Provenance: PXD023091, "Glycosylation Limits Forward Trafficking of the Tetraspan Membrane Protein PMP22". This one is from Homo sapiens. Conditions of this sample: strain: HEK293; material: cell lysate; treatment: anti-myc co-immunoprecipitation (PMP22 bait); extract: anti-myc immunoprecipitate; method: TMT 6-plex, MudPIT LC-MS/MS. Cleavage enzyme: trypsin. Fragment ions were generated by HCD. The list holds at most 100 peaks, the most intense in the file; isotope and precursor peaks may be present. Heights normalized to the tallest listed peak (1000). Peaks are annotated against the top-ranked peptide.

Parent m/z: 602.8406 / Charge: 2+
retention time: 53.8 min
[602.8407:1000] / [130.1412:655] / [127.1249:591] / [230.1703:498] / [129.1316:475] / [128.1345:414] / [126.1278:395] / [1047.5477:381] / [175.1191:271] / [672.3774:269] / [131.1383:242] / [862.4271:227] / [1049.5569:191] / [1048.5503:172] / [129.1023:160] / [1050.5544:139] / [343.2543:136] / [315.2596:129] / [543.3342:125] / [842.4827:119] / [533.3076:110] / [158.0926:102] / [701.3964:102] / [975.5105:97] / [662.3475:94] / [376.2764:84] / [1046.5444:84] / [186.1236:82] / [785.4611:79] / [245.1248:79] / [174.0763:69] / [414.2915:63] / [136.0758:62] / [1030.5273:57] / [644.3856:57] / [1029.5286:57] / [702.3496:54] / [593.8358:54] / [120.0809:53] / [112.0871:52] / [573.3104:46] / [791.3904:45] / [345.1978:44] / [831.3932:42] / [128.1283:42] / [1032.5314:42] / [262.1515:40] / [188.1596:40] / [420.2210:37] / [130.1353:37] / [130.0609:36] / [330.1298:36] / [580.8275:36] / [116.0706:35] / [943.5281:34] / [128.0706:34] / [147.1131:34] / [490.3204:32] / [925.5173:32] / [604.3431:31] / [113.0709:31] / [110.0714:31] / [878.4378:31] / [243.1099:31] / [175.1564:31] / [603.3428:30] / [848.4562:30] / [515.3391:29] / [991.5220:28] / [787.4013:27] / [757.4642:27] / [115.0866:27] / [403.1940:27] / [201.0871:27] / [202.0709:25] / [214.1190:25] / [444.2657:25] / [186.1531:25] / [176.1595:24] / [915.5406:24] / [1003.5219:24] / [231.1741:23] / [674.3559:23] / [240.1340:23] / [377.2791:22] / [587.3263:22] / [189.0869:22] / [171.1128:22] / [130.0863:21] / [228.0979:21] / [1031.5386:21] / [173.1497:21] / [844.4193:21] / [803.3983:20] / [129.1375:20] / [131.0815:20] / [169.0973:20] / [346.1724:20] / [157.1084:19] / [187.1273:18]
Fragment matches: 175.1191 (y(1) +R), 262.1515 (y(2) +S), 420.2210 (y(4) +GT), 533.3076 (y(5) +L), 662.3475 (y(6) +E), 791.3904 (y(7) +E), 862.4271 (y(8) +A), 343.2543 (b(1) +[TMT6plex]-I), 414.2915 (b(2) +A), 543.3342 (b(3) +E), 672.3774 (b(4) +E), 785.4611 (b(5) +L), 842.4827 (b(6) +G), 943.5281 (b(7) +T), 157.1084 (y(1)-18), 158.0926 (y(1)-17), 245.1248 (y(2)-17), 346.1724 (y(3)-17), 403.1940 (y(4)-17), 844.4193 (y(8)-18), 925.5173 (b(7)-18), 315.2596 (a(1)), 515.3391 (a(3)), 644.3856 (a(4)), 757.4642 (a(5)), 915.5406 (a(7)), 593.8358 (precursor-18^2), 602.8407 (precursor^2), 330.1298 (internal AEE), 112.0871 (imm(R-17)), 230.1703 (tag ion), 126.1278 (reporter), 127.1249 (reporter), 128.1283 (reporter), 128.1345 (reporter), 129.1316 (reporter), 129.1375 (reporter), 130.1353 (reporter), 130.1412 (reporter), 131.1383 (reporter), 231.1741 (tag ion M+1), 603.3428 (precursor^2 M+1)
Candidate peptides:
#1 [TMT6plex]-IAEELGTSR - 0.99
Formula: C48[13C]4H90N13[15N]O18; Intensity explained: 69%; Backbone bonds with an ion: 8 of 8; Organism: Homo sapiens; Neutral mass: 1203.667 Da; Order not shown by the fragments: none